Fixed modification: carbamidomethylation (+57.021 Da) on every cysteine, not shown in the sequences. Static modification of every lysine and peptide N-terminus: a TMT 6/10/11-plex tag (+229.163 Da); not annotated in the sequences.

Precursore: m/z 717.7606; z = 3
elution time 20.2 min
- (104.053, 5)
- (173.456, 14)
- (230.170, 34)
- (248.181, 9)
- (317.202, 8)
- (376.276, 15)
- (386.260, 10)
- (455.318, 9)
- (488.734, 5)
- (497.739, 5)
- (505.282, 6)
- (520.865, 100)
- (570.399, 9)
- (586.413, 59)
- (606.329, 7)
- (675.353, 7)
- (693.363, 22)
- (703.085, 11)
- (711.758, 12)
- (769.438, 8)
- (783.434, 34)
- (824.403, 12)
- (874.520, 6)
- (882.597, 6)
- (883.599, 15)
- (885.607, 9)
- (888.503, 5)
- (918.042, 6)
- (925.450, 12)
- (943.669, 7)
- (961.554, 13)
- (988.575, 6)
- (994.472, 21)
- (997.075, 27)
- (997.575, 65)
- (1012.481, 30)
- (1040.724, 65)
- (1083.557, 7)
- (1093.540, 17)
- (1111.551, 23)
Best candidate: SSTTSMTSVPKPLK
Match probability: 99%
Elemental formula: C86[13C]12H170N19[15N]3O28S
Calculated mass: 2150.2589 Da
Mass error: +0.5 ppm
Backbone bonds with an ion: 12 of 13
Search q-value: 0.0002
Species: Homo sapiens
Peak identities: 104.053 imm M | 230.170 cleaved tag | 317.202 b1 | 376.276 y1 | 455.318 PK internal | 505.282 b3 | 520.865 y5^2+ | 570.399 y6^2+ | 586.413 y3 | 606.329 b4 | 675.353 b5-18 | 693.363 b5 | 711.758 precursor-18^3+ | 783.434 b11^2+ | 824.403 b6 | 874.520 y12^2+ | 888.503 b13^2+ | 918.042 y13^2+ | 925.450 b7 | 943.669 y4 | 994.472 b8-18 | 1012.481 b8 | 1040.724 y5 | 1083.557 a9 | 1093.540 b9-18 | 1111.551 b9

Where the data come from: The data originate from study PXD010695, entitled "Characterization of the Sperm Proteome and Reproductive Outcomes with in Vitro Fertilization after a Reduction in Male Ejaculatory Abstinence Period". Taxonomy: Homo sapiens. Experimental condition: material: sperm from semen; clinical group: normal. Enzyme: trypsin. Fragmentation was carried out by HCD, with Orbitrap Fusion as the instrument.